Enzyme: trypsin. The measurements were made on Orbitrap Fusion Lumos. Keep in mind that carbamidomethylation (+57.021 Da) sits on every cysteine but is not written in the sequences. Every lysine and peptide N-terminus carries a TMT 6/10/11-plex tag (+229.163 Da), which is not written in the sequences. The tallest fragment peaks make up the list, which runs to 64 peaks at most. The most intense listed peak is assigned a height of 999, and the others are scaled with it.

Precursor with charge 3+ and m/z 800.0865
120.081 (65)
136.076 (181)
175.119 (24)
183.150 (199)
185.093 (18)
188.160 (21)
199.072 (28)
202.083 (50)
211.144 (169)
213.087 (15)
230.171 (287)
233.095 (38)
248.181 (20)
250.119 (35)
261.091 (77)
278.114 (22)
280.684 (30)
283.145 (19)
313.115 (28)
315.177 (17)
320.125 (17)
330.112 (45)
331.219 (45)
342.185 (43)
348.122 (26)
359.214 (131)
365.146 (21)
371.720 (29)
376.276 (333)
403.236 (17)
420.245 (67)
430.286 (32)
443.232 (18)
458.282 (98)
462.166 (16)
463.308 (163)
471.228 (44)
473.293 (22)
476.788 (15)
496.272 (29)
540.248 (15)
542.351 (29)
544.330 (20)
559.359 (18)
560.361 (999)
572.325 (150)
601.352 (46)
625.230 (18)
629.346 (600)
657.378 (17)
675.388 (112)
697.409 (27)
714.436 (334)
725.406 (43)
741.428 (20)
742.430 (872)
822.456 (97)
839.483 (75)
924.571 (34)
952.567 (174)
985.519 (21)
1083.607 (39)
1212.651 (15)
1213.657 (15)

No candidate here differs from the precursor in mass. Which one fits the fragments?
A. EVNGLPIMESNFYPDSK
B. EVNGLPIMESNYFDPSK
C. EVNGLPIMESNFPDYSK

B
The counts of b and y ions that match are 13 for A, 16 for B and 12 for C.

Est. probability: 99%
Fragment matches: 120.081 is F immonium, 136.076 is Y immonium, 183.150 is internal-LP-28, 185.093 is internal-PS, 202.083 is internal-SN, 211.144 is internal-LP, 213.087 is internal-DP, 230.171 is intact tag, 233.095 is internal-ME-28, 250.119 is internal-NY-28, 261.091 is internal-ME, 278.114 is internal-NY, 280.684 is y3^2, 330.112 is internal-MES-18, 331.219 is a1, 342.185 is internal-PIM, 348.122 is internal-MES, 359.214 is b1, 365.146 is internal-SNY, 376.276 is y1, 430.286 is a2, 458.282 is b2, 462.166 is internal-MESN, 463.308 is y2, 471.228 is internal-PIME, 542.351 is y3-18, 544.330 is a3, 560.361 is y3, 572.325 is b3, 601.352 is a4, 629.346 is b4, 657.378 is y4-18, 675.388 is y4, 714.436 is a5, 725.406 is b5-17, 742.430 is b5, 822.456 is y5, 839.483 is b6, 924.571 is a7, 952.567 is b7, 985.519 is y6, 1083.607 is b8, 1212.651 is b9, 1213.657 is b9 isotope